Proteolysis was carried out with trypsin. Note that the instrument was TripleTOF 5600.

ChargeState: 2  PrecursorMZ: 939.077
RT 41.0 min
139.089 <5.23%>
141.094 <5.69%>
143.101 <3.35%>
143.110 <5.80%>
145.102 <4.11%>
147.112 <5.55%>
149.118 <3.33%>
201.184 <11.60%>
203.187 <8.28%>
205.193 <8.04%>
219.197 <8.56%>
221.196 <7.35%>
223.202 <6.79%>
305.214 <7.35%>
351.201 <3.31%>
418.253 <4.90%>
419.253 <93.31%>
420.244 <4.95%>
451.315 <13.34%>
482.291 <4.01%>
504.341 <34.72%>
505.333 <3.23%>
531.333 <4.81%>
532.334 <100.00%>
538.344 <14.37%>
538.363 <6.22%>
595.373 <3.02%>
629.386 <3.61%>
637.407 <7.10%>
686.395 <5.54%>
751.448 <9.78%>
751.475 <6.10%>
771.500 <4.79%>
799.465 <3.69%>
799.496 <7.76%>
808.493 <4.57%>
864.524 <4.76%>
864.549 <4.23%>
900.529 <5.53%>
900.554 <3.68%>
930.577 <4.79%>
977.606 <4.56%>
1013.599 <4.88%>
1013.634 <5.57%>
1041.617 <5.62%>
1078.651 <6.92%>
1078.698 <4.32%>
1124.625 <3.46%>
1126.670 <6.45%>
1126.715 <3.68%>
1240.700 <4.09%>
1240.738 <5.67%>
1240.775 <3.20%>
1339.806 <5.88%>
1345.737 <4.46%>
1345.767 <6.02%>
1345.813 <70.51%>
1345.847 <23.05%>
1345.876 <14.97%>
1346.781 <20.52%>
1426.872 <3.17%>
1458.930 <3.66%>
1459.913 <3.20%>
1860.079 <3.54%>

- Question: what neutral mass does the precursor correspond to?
  Take the m/z, subtract 1.00728, multiply what remains by 2, and you get 1876.139 Da.

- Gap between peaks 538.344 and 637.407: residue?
  The gap is 99.063, which matches valine (V), residue mass 99.068.

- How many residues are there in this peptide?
  It contains 12 residues.

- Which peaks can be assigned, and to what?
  {"y1": 451.32, "y2": 538.34, "y3": 637.41, "y4": 751.48, "y5": 864.55, "y7": 1078.70, "y10": 1345.85, "y11": 1458.93, "b1": 419.25, "b2": 532.33, "b3": 629.39, "b5": 799.50, "b6": 900.55, "b7": 1013.63, "b8": 1126.72, "b9": 1240.74, "b10": 1339.81, "b11": 1426.87, "y7-NH3^2": 531.33, "a2": 504.34, "a5": 771.50, "precursor-NH3^2": 930.58, "intact tag": 305.21}

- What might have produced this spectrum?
  (itraq8)-NIPGITLLNVSK(itraq8)
Reliability: 99%

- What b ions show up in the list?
  b1, b2, b3, b5, b6, b7, b8, b9, b10 and b11.